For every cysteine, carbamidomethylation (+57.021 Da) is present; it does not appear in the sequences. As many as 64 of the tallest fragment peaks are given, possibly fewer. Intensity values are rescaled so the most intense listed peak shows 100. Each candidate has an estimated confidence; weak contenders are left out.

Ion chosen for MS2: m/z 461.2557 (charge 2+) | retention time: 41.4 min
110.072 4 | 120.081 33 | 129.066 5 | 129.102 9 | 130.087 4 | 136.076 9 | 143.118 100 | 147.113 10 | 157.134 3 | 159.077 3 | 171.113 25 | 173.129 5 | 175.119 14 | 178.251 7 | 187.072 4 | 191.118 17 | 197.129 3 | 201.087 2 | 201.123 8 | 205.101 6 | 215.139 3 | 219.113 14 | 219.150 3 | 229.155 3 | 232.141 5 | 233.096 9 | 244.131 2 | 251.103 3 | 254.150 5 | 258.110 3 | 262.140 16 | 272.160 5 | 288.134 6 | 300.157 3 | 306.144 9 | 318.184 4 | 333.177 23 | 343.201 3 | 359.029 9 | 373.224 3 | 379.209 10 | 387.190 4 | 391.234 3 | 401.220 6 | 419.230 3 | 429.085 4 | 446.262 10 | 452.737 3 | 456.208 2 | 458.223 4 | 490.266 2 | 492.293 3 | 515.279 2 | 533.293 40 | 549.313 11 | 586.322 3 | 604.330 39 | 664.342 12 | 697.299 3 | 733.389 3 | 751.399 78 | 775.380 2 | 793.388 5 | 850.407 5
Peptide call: AVFASLADK
Probability correct: 99%
Mods: none; Chemical formula: C42H68N10O13; Mass error: +0.1 ppm; Bond coverage: 7 of 8; Order taken from the database: A1-V2
Ion assignments:
110.072 4 <unassigned> | 120.081 33 <Imm-F> | 129.066 5 <unassigned> | 129.102 9 <y1-H2O> | 130.087 4 <y1-NH3> | 136.076 9 <unassigned> | 143.118 100 <a2> | 147.113 10 <y1> | 157.134 3 <unassigned> | 159.077 3 <internal AS> | 171.113 25 <b2> | 173.129 5 <internal SL-CO> | 175.119 14 <unassigned> | 178.251 7 <unassigned> | 187.072 4 <internal AD> | 191.118 17 <internal FA-CO> | 197.129 3 <unassigned> | 201.087 2 <unassigned> | 201.123 8 <internal SL> | 205.101 6 <unassigned> | 215.139 3 <unassigned> | 219.113 14 <internal FA> | 219.150 3 <unassigned> | 229.155 3 <unassigned> | 232.141 5 <unassigned> | 233.096 9 <unassigned> | 244.131 2 <y2-H2O> | 251.103 3 <unassigned> | 254.150 5 <internal ASL-H2O> | 258.110 3 <unassigned> | 262.140 16 <y2> | 272.160 5 <internal ASL> | 288.134 6 <internal FAS-H2O> | 300.157 3 <internal LAD> | 306.144 9 <internal FAS> | 318.184 4 <b3> | 333.177 23 <y3> | 343.201 3 <unassigned> | 359.029 9 <unassigned> | 373.224 3 <unassigned> | 379.209 10 <unassigned> | 387.190 4 <internal SLAD> | 391.234 3 <unassigned> | 401.220 6 <unassigned> | 419.230 3 <internal FASL> | 429.085 4 <unassigned> | 446.262 10 <y4> | 452.737 3 <unassigned> | 456.208 2 <unassigned> | 458.223 4 <unassigned> | 490.266 2 <unassigned> | 492.293 3 <unassigned> | 515.279 2 <y5-H2O> | 533.293 40 <y5> | 549.313 11 <unassigned> | 586.322 3 <y6-H2O> | 604.330 39 <y6> | 664.342 12 <unassigned> | 697.299 3 <unassigned> | 733.389 3 <y7-H2O> | 751.399 78 <y7> | 775.380 2 <unassigned> | 793.388 5 <unassigned> | 850.407 5 <unassigned>

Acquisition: The sample material stems from Moorella thermoacetica ATCC 39073. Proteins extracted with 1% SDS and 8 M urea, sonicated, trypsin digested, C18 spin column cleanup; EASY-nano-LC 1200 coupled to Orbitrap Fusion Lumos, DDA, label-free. The proteins had been digested by trypsin. Fragment spectra were generated by HCD and measured on Orbitrap Fusion Lumos.